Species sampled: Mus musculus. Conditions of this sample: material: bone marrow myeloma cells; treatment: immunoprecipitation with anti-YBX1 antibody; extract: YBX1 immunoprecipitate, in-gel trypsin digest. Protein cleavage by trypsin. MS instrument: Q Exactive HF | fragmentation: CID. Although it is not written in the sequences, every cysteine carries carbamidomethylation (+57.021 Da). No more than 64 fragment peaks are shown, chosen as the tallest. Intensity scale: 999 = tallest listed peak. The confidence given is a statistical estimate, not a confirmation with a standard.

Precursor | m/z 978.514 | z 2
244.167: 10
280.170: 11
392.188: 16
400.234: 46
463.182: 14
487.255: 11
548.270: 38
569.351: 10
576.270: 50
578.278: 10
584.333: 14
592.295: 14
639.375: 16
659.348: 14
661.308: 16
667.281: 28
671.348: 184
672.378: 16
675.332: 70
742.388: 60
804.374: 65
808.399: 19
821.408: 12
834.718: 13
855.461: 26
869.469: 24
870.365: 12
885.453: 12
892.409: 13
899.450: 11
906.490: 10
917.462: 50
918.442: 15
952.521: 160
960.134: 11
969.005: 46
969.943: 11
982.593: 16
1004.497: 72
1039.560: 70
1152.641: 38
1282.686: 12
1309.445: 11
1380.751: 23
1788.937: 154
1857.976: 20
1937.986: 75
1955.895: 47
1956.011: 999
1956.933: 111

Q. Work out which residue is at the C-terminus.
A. That is arginine (R).

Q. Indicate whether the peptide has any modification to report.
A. None.

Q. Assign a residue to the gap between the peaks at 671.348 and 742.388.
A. The observed gap, 71.040, agrees with the residue mass of alanine (A), 71.037.

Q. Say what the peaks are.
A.
1956.011,prec
671.348,y6
952.521,y9
1004.497,b9
675.332,b6
1039.560,y10
804.374,b7
742.388,y7
917.462,b8
576.270,b5
400.234,y3
548.270,a5
1152.641,y11
855.461,y8
1380.751,y13
821.408,y15-NH3^2+
899.450,b8-H2O
487.255,y4
280.170,b3-H2O

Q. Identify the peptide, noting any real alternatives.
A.
1) PSLDYVELSPLAPSSPQR (0.99)

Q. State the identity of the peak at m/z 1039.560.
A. At m/z 1039.560: y10, corresponding to the last 10 residues (SPLAPSSPQR), charge 1+.

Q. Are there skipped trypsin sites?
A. No site was missed.

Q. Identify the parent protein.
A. TRIO and F-actin-binding protein (Triobp, Q99KW3), residues 1590 to 1607.